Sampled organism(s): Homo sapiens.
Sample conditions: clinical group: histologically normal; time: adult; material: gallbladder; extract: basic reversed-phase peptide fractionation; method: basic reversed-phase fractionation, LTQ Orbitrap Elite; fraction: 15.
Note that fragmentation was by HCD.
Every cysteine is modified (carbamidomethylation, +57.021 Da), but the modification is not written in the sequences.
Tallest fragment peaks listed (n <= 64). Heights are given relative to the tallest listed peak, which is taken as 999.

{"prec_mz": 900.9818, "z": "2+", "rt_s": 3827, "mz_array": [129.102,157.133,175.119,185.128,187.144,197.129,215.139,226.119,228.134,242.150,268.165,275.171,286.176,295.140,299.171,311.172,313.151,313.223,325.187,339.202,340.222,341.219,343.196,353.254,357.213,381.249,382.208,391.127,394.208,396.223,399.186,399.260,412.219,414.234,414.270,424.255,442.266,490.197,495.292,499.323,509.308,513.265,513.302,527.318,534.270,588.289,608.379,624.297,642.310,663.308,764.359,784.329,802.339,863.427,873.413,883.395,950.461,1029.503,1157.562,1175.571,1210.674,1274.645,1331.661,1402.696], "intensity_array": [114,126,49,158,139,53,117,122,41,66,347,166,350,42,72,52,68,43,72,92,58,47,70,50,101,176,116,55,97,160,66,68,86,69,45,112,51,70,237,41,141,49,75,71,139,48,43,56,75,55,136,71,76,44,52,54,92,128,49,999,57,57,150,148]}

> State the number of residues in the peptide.
It contains 17 residues.

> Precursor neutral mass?
1799.949 Da, which is the difference m/z − 1.00728 multiplied by 2.

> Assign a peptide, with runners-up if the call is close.
1) AITIAGVPQSVTECVKQ | 99%

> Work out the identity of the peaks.
1175.571 → y(10)+
286.176 → b(3)+
268.165 → b(3)-H2O+
381.249 → b(4)-H2O+
275.171 → y(2)+
185.128 → b(2)+
1331.661 → y(12)+
1402.696 → y(13)+
509.308 → b(6)-H2O+
534.270 → y(4)+
187.144 → internal IT-CO
764.359 → y(6)+
157.133 → a(2)+
226.119 → internal PQ
215.139 → internal IT
382.208 → internal GVPQ
357.213 → y(3)-NH3+
950.461 → y(8)+
412.219 → internal VPQS
642.310 → internal PQSVTE
325.187 → internal VPQ
527.318 → b(6)+
490.197 → internal VTEC
343.196 → internal TIAG
399.260 → b(4)+
313.151 → internal PQS
242.150 → internal IAG
1274.645 → y(11)+
663.308 → y(5)+
391.127 → internal TEC
197.129 → internal VP
513.265 → internal PQSVT
1157.562 → y(10)-H2O+
588.289 → y(10)++
341.219 → internal IAGV
863.427 → y(7)+
608.379 → b(7)-H2O+
295.140 → internal PQS-H2O
228.134 → internal AGV
499.323 → a(6)+

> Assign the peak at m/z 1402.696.
The peak at m/z 1402.696 is the ion y(13)+, which here means the last 13 residues (AGVPQSVTECVKQ), charge 1+.

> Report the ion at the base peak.
For m/z 1175.571, the assignment is y(10)+: the last 10 residues (PQSVTECVKQ), charge 1+.

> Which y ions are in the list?
y2, y4, y5, y6, y7, y8, y10, y11, y12 and y13.